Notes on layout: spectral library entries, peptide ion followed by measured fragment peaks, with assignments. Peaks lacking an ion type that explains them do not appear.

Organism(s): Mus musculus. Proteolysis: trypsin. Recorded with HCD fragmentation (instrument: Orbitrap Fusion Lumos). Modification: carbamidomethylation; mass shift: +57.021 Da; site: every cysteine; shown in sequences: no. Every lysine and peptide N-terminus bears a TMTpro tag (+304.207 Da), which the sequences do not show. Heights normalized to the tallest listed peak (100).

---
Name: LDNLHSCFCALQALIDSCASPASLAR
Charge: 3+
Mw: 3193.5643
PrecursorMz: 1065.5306
mz: [761.86,1019.49,726.34,1134.52,760.45,1247.60,175.12,882.43,897.51,1360.69,1431.73,110.07,614.36,572.79,646.32,818.40,647.37,120.08,305.21,492.78,449.26,563.79,533.33,932.46,418.30,917.95,701.39,732.45,1672.86,1559.78,869.52,752.85]
intensity: [100,88,74,69,68,65,50,49,47,43,39,38,37,36,33,31,30,28,27,26,26,25,25,21,20,19,18,17,13,13,13,12]
ion: ["b10 2+","y10","b9 2+","y11","b4","y12","y1","b12 2+","b5","y13","y14","immonium H","y6","b7 2+","b8 2+","b11 2+","b3","immonium F","intact tag","b6 2+","b5 2+","b7-H2O 2+","b2","y9","b1","b13 2+","y7","a4","y16","y15","a5","b10-H2O 2+"]
Posterior probability: 99%

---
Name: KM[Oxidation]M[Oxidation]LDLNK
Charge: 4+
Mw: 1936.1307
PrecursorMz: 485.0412
mz: [369.26,442.78,451.32,565.36,516.30,305.21,630.35,678.45,548.34,793.47]
intensity: [100,74,64,46,37,33,24,12,11,7]
ion: ["b1 2+","b2 2+","y1","y2","b3 2+","intact tag","b5 2+","y3","y2-NH3","y4"]
Posterior probability: 99%

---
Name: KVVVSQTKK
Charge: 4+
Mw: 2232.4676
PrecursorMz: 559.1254
mz: [468.33,451.32,418.80,369.26,305.21,517.86,649.92,600.38,748.99,699.45,561.38,625.41,492.84,1199.76,836.59]
intensity: [100,88,68,64,64,63,46,42,27,26,23,22,19,17,17]
ion: ["b3 2+","y1","b2 2+","b1 2+","intact tag","b4 2+","y6 2+","y5 2+","y8 2+","y7 2+","b5 2+","b6 2+","y3 2+","y5","b2"]
Posterior probability: 99%